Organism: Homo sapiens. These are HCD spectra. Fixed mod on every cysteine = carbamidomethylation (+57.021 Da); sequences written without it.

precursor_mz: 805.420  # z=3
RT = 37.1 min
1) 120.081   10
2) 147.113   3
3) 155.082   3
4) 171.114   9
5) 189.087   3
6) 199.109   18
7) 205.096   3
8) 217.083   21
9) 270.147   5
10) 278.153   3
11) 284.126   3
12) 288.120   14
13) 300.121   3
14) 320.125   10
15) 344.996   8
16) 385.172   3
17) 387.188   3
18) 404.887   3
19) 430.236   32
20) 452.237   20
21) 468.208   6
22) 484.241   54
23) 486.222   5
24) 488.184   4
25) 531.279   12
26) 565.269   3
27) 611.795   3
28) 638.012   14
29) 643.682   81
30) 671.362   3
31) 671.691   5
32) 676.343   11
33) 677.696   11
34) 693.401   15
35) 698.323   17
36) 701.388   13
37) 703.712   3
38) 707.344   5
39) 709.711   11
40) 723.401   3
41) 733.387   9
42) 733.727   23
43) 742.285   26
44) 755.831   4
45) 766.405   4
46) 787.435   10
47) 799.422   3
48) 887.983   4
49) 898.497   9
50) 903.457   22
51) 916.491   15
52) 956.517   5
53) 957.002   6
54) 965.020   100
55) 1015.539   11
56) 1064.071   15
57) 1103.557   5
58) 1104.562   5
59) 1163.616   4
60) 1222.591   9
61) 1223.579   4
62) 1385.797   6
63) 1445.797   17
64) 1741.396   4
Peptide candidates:
1. TDAPTPGSNSTPGLRPVPGKPPGVD | 0.90
Mods: none; Calculated monoisotopic mass: 2413.2238 Da; From protein: Transducin-like enhancer protein 4 (TLE4, Q04727); Taxon: Homo sapiens; Residues whose order the peaks leave open: T1-D2, S8-N9, S10-T11, P12-V17, P18-K20, P22-D25
Peaks accounted for:
m/z 189.087: a2
m/z 217.083: b2
m/z 270.147: internal APT
m/z 284.126: internal DAP
m/z 288.120: b3
m/z 385.172: b4
m/z 387.188: y4
m/z 468.208: b5-H2O
m/z 484.241: y5
m/z 486.222: b5
m/z 565.269: b6-H2O
m/z 693.401: y14^2
m/z 709.711: y22^3
m/z 766.405: y8
m/z 787.435: y16^2
m/z 799.422: parent-H2O^3
m/z 887.983: y18^2
m/z 916.491: y19^2
m/z 957.002: b20-H2O^2
m/z 965.020: y20^2
m/z 1015.539: y21^2
m/z 1064.071: y22^2
m/z 1385.797: y14